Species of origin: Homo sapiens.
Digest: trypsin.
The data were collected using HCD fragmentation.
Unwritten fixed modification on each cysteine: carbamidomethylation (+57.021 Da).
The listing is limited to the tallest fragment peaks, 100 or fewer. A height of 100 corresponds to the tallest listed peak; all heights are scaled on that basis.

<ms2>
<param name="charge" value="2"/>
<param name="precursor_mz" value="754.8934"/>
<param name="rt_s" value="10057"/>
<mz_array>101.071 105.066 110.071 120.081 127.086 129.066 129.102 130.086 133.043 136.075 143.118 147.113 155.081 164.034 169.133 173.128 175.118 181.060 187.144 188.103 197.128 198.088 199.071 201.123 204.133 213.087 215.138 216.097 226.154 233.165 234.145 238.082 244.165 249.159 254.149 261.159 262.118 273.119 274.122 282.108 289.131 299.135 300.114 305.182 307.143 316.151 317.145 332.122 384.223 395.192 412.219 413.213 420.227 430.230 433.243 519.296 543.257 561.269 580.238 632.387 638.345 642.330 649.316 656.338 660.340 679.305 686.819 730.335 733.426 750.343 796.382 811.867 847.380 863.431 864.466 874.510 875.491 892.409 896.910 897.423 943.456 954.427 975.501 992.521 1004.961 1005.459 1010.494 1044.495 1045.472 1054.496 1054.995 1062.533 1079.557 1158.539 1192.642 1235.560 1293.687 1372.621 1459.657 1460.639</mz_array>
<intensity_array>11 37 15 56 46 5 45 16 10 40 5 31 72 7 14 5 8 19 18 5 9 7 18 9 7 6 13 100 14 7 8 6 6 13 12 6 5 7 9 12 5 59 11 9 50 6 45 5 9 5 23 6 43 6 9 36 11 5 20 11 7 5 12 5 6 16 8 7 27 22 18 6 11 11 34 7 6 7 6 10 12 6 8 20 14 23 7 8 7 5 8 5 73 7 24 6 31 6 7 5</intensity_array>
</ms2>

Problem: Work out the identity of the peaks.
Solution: immonium Q at 101.071 | y1-H2O at 129.102 | y1-NH3 at 130.086 | immonium C(cam) at 133.043 | y1 at 147.113 | LS-CO internal at 173.128 | TL-CO internal at 187.144 | a2 at 188.103 | TL-H2O internal at 197.128 | b2-H2O at 198.088 | b2-NH3 at 199.071 | LS internal at 201.123 | TL internal at 215.138 | b2 at 216.097 | LC internal at 274.122 | y2-H2O at 289.131 | b3-H2O at 299.135 | y2 at 307.143 | b3 at 317.145 | b4-H2O at 412.219 | y3 at 420.227 | b4 at 430.230 | y4 at 519.296 | y11-H2O++ at 638.345 | y6 at 733.426 | y7 at 864.466 | y8-NH3 at 975.501 | y8 at 992.521 | y9-NH3 at 1062.533 | y9 at 1079.557 | y10 at 1192.642 | y11 at 1293.687

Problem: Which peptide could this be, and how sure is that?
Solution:
1. SQTLSQMTIVLCK: almost certain